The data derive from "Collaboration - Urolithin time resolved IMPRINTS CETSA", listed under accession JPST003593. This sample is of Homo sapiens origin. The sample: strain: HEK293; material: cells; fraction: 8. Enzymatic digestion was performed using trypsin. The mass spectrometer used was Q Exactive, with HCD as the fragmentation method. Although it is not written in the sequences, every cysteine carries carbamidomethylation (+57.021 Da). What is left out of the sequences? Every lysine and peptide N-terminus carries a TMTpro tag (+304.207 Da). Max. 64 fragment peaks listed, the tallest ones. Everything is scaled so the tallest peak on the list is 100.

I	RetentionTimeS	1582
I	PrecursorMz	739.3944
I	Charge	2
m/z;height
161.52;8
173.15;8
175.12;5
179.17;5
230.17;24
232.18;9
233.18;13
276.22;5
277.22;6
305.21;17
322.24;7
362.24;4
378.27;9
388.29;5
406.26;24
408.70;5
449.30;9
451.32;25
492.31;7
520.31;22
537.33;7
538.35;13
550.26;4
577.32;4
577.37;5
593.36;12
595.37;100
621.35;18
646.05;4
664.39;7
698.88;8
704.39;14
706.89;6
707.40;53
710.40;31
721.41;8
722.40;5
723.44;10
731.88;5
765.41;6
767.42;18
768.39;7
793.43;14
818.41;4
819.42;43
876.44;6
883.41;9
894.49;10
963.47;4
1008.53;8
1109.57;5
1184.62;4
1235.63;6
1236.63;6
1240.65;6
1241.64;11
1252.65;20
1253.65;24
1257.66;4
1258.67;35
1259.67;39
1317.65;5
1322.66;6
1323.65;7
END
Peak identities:
* 451.32 = y_1
* 538.35 = y_2
* 595.37 = y_3
* 710.40 = y_4
* 406.26 = b_1
* 520.31 = b_2
* 621.35 = b_3
* 768.39 = b_4
* 883.41 = b_5
* 577.37 = y_3-H2O
* 793.43 = y_5-CH4SO
* 894.49 = y_6-CH4SO
* 1008.53 = y_7-CH4SO
* 704.39 = b_4-CH4SO
* 819.42 = b_5-CH4SO
* 876.44 = b_6-CH4SO
* 963.47 = b_7-CH4SO
* 378.27 = a_1
* 492.31 = a_2
* 593.36 = a_3
* 707.40 = parent-CH4SO²⁺
* 305.21 = intact tag
Best candidate: TNTM(ox)N(deam)GSK
Reliability: very high
PTMs: oxidation on M4 and deamidation on N5 | Formula: C48[13C]14H106N12[15N]4O22S | Cleavages seen: 7 of 7 | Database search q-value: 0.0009 | From protein: Protein enabled homolog (ENAH, Q8N8S7) | Location: 500-507 | Order taken from the database: none